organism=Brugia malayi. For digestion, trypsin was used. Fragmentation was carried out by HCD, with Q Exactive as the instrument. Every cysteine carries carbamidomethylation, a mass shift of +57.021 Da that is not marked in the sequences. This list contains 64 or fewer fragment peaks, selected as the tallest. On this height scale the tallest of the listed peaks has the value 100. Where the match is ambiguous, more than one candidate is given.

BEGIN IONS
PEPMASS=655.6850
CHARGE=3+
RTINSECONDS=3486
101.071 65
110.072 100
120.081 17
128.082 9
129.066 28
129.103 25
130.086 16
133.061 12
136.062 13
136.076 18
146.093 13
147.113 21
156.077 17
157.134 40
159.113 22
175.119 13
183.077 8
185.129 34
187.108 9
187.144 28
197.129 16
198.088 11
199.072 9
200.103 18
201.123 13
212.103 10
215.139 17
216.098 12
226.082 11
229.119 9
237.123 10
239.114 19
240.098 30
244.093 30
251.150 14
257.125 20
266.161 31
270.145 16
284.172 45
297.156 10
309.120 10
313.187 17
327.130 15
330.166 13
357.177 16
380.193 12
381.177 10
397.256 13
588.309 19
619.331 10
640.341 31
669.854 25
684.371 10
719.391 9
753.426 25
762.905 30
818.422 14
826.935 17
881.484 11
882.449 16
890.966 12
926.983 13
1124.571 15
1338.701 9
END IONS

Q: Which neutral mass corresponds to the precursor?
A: 1964.033 Da, which is the difference m/z − 1.00728 multiplied by 3.

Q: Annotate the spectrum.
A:
  147.113 y1
  284.172 y2
  397.256 y3
  640.341 y5
  753.426 y6
  881.484 y7
  1124.571 y9
  619.331 y10^2
  1338.701 y11
  669.854 y11^2
  719.391 y12^2
  762.905 y13^2
  826.935 y14^2
  890.966 y15^2
  185.129 b2
  313.187 b3
  129.103 y1-H2O
  130.086 y1-NH3
  266.161 y2-H2O
  818.422 y14-NH3^2
  882.449 y15-NH3^2
  157.134 a2
  159.113 int(SV-CO)
  187.108 int(SV)
  187.144 int(TL-CO)
  197.129 int(TL-H2O)
  198.088 int(QS-H2O)
  200.103 int(AQ)
  201.123 int(VT)
  215.139 int(TL)
  216.098 int(QS)
  229.119 int(LD)
  244.093 int(DQ)
  251.150 int(IH)
  257.125 int(QQ)
  330.166 int(TLD)
  357.177 int(LDQ)
  380.193 int(EIH)
  101.071 imm(Q)
  110.072 imm(H)

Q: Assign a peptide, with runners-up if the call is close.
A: LAQQSVTLDQQINEIHK (high)

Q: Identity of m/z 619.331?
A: m/z 619.331: y10^2, the last 10 residues (LDQQINEIHK), charge 2+.

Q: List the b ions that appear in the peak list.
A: b2 and b3.